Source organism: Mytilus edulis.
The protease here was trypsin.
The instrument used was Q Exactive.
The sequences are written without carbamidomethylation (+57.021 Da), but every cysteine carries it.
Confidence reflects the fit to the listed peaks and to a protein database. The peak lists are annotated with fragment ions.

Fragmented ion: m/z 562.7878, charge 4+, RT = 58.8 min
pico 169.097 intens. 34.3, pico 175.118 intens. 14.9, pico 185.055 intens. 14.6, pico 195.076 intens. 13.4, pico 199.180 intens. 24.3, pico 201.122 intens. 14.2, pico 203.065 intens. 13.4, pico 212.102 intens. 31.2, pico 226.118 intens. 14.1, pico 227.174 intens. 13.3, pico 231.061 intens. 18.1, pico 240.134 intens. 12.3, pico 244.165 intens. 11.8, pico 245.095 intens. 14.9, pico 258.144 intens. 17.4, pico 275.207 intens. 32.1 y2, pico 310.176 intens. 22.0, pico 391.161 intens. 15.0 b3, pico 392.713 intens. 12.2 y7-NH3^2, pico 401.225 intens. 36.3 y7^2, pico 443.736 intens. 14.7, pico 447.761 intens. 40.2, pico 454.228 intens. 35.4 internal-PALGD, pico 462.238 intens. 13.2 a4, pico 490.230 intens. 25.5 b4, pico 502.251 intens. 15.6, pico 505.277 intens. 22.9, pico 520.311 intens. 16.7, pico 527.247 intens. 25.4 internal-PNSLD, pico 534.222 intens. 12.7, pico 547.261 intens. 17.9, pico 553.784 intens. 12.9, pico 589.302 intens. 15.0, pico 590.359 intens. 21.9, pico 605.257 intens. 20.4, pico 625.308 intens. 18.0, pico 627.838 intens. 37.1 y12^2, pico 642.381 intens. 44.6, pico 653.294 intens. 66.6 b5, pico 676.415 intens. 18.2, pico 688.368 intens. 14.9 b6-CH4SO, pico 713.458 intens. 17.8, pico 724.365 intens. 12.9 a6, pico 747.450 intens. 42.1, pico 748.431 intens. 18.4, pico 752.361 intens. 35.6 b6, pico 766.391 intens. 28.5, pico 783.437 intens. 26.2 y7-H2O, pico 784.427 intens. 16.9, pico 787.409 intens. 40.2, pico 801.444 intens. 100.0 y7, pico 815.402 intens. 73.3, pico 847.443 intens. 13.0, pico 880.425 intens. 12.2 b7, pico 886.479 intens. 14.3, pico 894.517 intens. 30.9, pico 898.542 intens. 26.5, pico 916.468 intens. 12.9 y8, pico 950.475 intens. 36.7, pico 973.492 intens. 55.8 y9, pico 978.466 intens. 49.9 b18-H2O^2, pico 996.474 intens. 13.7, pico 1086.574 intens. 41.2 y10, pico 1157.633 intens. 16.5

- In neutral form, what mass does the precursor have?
  First m/z − 1.00728, then × 4: 2247.122 Da.

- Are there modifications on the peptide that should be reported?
  Yes, the following: oxidation on M1.

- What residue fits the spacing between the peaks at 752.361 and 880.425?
  Difference 128.064, in line with glutamine (Q) (residue mass 128.059).

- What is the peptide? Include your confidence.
  M[+15.9949]KDVYVQNPALGDPNSLDKK (confidence 0.99)

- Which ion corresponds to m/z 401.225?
  m/z 401.225 corresponds to y7^2, i.e. the last 7 residues (PNSLDKK), charge 2+.

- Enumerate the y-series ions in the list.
  y2, y7, y8, y9, y10 and y12.

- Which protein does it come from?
  FNBP1 (MEDL_18823, A0A8S3R946), residues 381 to 400.

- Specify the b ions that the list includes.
  b3, b4, b5, b6 and b7.